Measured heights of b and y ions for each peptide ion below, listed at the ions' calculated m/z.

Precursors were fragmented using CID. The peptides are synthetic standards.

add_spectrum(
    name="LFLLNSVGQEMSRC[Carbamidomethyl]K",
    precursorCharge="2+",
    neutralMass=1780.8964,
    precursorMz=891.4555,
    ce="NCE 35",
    data={
    261.160: (8, "b2"),
    307.143: (6, "y2"),
    374.244: (15, "b3"),
    463.245: (6, "y3"),
    469.713: (2, "y7^2"),
    487.328: (4, "b4"),
    498.223: (3, "y8^2"),
    547.758: (2, "y9^2"),
    550.277: (13, "y4"),
    591.274: (5, "y10^2"),
    601.371: (3, "b5"),
    648.295: (14, "y11^2"),
    681.317: (23, "y5"),
    688.403: (6, "b6"),
    704.837: (31, "y12^2"),
    738.387: (3, "b13^2"),
    761.379: (47, "y13^2"),
    787.471: (3, "b7"),
    810.360: (26, "y6"),
    818.403: (5, "b14^2"),
    834.913: (14, "y14^2"),
    844.493: (2, "b8"),
    938.418: (14, "y7"),
    972.551: (2, "b9"),
    995.440: (100, "y8"),
    1094.508: (32, "y9"),
    1101.594: (5, "b10"),
    1181.540: (42, "y10"),
    1232.634: (5, "b11"),
    1295.583: (46, "y11"),
    1319.666: (1, "b12"),
    1408.667: (16, "y12"),
    1475.767: (11, "b13"),
    1521.751: (5, "y13"),
    1635.798: (2, "b14"),
    1668.820: (1, "y14")
}
)

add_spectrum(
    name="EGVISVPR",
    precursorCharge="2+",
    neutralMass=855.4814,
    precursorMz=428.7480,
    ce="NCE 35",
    data={
    175.119: (2, "y1"),
    187.071: (5, "b2"),
    272.172: (52, "y2"),
    286.140: (21, "b3"),
    286.182: (21, "y5^2"),
    335.716: (4, "y6^2"),
    364.227: (1, "y7^2"),
    371.240: (36, "y3"),
    399.224: (10, "b4"),
    458.272: (100, "y4"),
    486.256: (2, "b5"),
    571.356: (38, "y5"),
    585.324: (2, "b6"),
    670.425: (1, "y6"),
    682.377: (1, "b7"),
    727.446: (1, "y7")
}
)

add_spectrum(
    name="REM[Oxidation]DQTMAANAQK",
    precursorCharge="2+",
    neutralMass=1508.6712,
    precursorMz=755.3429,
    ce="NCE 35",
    data={
    275.171: (5, "y2"),
    286.151: (5, "b2"),
    346.208: (12, "y3"),
    367.187: (1, "y7^2"),
    417.711: (2, "y8^2"),
    433.186: (3, "b3"),
    460.251: (22, "y4"),
    481.740: (13, "y9^2"),
    490.202: (3, "b8^2"),
    531.289: (36, "y5"),
    539.253: (3, "y10^2"),
    548.213: (100, "b4"),
    582.742: (19, "b10^2"),
    602.326: (46, "y6"),
    618.261: (83, "b11^2"),
    676.272: (40, "b5"),
    677.292: (11, "y12^2"),
    682.290: (27, "b12^2"),
    733.366: (84, "y7"),
    777.320: (10, "b6"),
    834.414: (9, "y8"),
    908.360: (67, "b7"),
    962.472: (92, "y9"),
    979.397: (72, "b8"),
    1050.434: (78, "b9"),
    1077.499: (12, "y10"),
    1164.477: (33, "b10"),
    1224.535: (3, "y11"),
    1235.514: (37, "b11"),
    1353.577: (2, "y12"),
    1363.573: (37, "b12")
}
)

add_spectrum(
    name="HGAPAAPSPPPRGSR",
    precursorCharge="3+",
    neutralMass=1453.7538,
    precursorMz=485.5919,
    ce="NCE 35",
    data={
    175.119: (1, "y1"),
    195.088: (10, "b2"),
    238.140: (1, "y4^2"),
    253.130: (1, "b6^2"),
    262.151: (1, "y2"),
    266.125: (10, "b3"),
    286.667: (1, "y5^2"),
    301.656: (1, "b7^2"),
    319.172: (1, "y3"),
    335.193: (1, "y6^2"),
    345.172: (1, "b8^2"),
    363.178: (1, "b4"),
    383.720: (4, "y7^2"),
    393.698: (1, "b9^2"),
    427.236: (1, "y8^2"),
    434.215: (1, "b5"),
    442.225: (1, "b10^2"),
    475.762: (7, "y9^2"),
    490.751: (1, "b11^2"),
    505.252: (2, "b6"),
    511.281: (2, "y10^2"),
    546.799: (2, "y11^2"),
    568.802: (1, "b12^2"),
    572.326: (1, "y5"),
    595.325: (100, "y12^2"),
    602.305: (1, "b7"),
    630.844: (29, "y13^2"),
    640.828: (1, "b14^2"),
    659.355: (43, "y14^2"),
    669.379: (1, "y6"),
    689.337: (1, "b8"),
    766.432: (1, "y7"),
    786.389: (1, "b9"),
    853.464: (1, "y8"),
    950.517: (1, "y9"),
    1021.554: (1, "y10"),
    1092.591: (1, "y11")
}
)

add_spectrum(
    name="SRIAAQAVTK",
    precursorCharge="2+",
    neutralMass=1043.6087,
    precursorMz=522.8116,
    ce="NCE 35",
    data={
    147.113: (1, "y1"),
    244.140: (7, "b2"),
    248.160: (37, "y2"),
    250.153: (1, "b5^2"),
    309.184: (1, "y6^2"),
    314.182: (4, "b6^2"),
    347.229: (9, "y3"),
    349.701: (15, "b7^2"),
    357.224: (2, "b3"),
    399.235: (5, "b8^2"),
    401.245: (1, "y8^2"),
    418.266: (10, "y4"),
    428.262: (6, "b4"),
    449.759: (22, "b9^2"),
    479.296: (3, "y9^2"),
    499.299: (10, "b5"),
    546.325: (2, "y5"),
    617.362: (6, "y6"),
    627.357: (22, "b6"),
    688.399: (9, "y7"),
    698.394: (53, "b7"),
    797.463: (100, "b8"),
    801.483: (15, "y8"),
    898.510: (34, "b9"),
    957.584: (1, "y9")
}
)

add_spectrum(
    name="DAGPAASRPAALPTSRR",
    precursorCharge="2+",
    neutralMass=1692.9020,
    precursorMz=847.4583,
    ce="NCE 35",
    data={
    244.093: (1, "b3"),
    331.220: (1, "y2"),
    341.146: (1, "b4"),
    412.183: (1, "b5"),
    412.206: (1, "b9^2"),
    418.252: (1, "y3"),
    436.259: (1, "y8^2"),
    483.220: (2, "b6"),
    483.244: (2, "b11^2"),
    570.252: (5, "b7"),
    588.312: (2, "b13^2"),
    606.352: (2, "y11^2"),
    616.353: (2, "y5"),
    638.836: (2, "b14^2"),
    641.871: (1, "y12^2"),
    677.389: (2, "y13^2"),
    682.352: (4, "b15^2"),
    726.353: (4, "b8"),
    729.437: (3, "y6"),
    754.426: (4, "y15^2"),
    760.402: (33, "b16^2"),
    789.945: (100, "y16^2"),
    800.474: (3, "y7"),
    823.406: (5, "b9"),
    871.511: (1, "y8"),
    894.443: (4, "b10"),
    965.480: (1, "b11"),
    968.564: (4, "y9"),
    1078.564: (2, "b12"),
    1124.665: (1, "y10"),
    1211.697: (1, "y11"),
    1276.664: (1, "b14"),
    1363.696: (2, "b15"),
    1450.824: (1, "y14"),
    1519.798: (22, "b16")
}
)

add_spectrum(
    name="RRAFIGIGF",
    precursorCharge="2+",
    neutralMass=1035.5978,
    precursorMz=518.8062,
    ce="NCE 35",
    data={
    166.086: (19, "y1"),
    223.108: (45, "y2"),
    266.161: (9, "b4^2"),
    313.210: (10, "b2"),
    322.703: (12, "b5^2"),
    336.192: (4, "y3"),
    351.214: (48, "b6^2"),
    384.247: (4, "b3"),
    407.756: (58, "b7^2"),
    436.267: (100, "b8^2"),
    506.297: (8, "y5"),
    531.315: (4, "b4"),
    644.399: (2, "b5"),
    653.366: (2, "y6"),
    701.421: (8, "b6"),
    724.403: (2, "y7"),
    814.505: (6, "b7"),
    871.526: (5, "b8"),
    880.504: (4, "y8")
}
)

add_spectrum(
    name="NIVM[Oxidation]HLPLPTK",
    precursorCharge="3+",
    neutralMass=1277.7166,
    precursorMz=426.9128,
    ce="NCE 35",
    data={
    147.113: (1, "y1"),
    173.110: (1, "y3^2"),
    228.134: (17, "b2"),
    248.160: (1, "y2"),
    278.179: (2, "y5^2"),
    306.152: (1, "b5^2"),
    327.203: (2, "b3"),
    334.721: (1, "y6^2"),
    345.213: (2, "y3"),
    362.694: (7, "b6^2"),
    403.250: (1, "y7^2"),
    411.221: (1, "b7^2"),
    458.297: (1, "y4"),
    467.763: (1, "b8^2"),
    474.238: (1, "b4"),
    476.768: (8, "y8^2"),
    516.289: (1, "b9^2"),
    526.302: (100, "y9^2"),
    555.350: (9, "y5"),
    566.813: (1, "b10^2"),
    582.844: (5, "y10^2"),
    611.297: (2, "b5"),
    668.434: (1, "y6"),
    724.381: (1, "b6"),
    805.493: (1, "y7"),
    1031.571: (1, "b9")
}
)

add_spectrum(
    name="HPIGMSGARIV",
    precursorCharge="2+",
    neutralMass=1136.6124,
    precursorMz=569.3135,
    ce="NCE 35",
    data={
    231.170: (1, "y2"),
    235.119: (72, "b2"),
    258.169: (1, "y5^2"),
    312.152: (1, "b6^2"),
    348.203: (3, "b3"),
    367.205: (1, "y7^2"),
    376.181: (1, "b8^2"),
    387.271: (2, "y3"),
    405.224: (2, "b4"),
    452.258: (4, "y9^2"),
    454.232: (9, "b9^2"),
    458.309: (2, "y4"),
    500.784: (96, "y10^2"),
    510.774: (24, "b10^2"),
    515.330: (6, "y5"),
    536.265: (4, "b5"),
    602.362: (10, "y6"),
    623.297: (1, "b6"),
    680.318: (1, "b7"),
    733.403: (4, "y7"),
    751.356: (1, "b8"),
    790.424: (52, "y8"),
    903.508: (100, "y9"),
    907.457: (1, "b9"),
    1000.561: (18, "y10"),
    1020.541: (1, "b10")
}
)

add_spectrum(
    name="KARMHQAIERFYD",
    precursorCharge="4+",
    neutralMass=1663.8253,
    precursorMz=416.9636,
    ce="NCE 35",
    data={
    134.045: (35, "y1"),
    163.098: (1, "b4^3"),
    200.139: (2, "b2"),
    208.785: (1, "b5^3"),
    244.144: (1, "b4^2"),
    251.471: (8, "b6^3"),
    275.150: (36, "b7^3"),
    297.108: (11, "y2"),
    312.845: (59, "b8^3"),
    355.859: (32, "b9^3"),
    356.240: (32, "b3"),
    365.164: (8, "y5^2"),
    376.703: (73, "b6^2"),
    393.524: (4, "y9^3"),
    412.221: (3, "b7^2"),
    421.706: (3, "y6^2"),
    437.205: (1, "y10^3"),
    444.177: (7, "y3"),
    456.915: (100, "b11^3"),
    457.224: (100, "y7^2"),
    468.763: (37, "b8^2"),
    487.281: (6, "b4"),
    489.238: (3, "y11^3"),
    521.254: (5, "y8^2"),
    533.285: (6, "b9^2"),
    600.278: (21, "y4"),
    611.335: (1, "b10^2"),
    624.340: (4, "b5"),
    655.303: (1, "y10^2"),
    684.870: (10, "b11^2"),
    729.320: (77, "y5"),
    733.354: (1, "y11^2"),
    752.398: (1, "b6"),
    766.401: (1, "b12^2"),
    823.436: (1, "b7"),
    842.404: (7, "y6"),
    913.441: (1, "y7")
}
)